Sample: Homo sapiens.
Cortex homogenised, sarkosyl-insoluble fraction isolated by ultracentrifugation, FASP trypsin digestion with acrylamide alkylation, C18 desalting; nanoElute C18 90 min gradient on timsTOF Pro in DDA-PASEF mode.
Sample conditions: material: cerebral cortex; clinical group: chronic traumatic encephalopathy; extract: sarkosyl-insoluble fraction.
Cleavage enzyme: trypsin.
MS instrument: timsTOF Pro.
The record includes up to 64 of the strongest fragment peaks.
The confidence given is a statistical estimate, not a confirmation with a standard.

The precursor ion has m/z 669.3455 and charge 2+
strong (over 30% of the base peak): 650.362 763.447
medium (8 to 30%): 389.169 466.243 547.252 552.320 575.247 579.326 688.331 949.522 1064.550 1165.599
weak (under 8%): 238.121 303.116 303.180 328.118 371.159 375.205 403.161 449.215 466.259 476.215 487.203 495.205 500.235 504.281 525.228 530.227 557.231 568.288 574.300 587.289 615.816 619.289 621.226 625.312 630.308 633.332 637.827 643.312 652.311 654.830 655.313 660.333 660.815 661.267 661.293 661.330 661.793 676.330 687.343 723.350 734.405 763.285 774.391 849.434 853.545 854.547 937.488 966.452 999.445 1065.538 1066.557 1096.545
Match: ATTDWIAIYQR - 99%
Formula: C61H92N16O18
Error: -0.8 ppm
Intensity explained: 67%
Bond coverage: 8 of 10
Peptide ends: one end was not made by the enzyme
Order not shown by the fragments: A1-T2, Q10-R11
Annotation:
303.180	y2
371.159	b4-H2O
389.169	b4
403.161	TDW internal
449.215	y3-NH3
466.243	y3
547.252	a5
557.231	b5-H2O
574.300	y9-H2O^2+
575.247	b5
579.326	y4
625.312	y10-NH3^2+
633.332	y5-NH3
650.362	y5
660.333	parent-H2O^2+
688.331	b6
763.447	y6
949.522	y7
1064.550	y8
1165.599	y9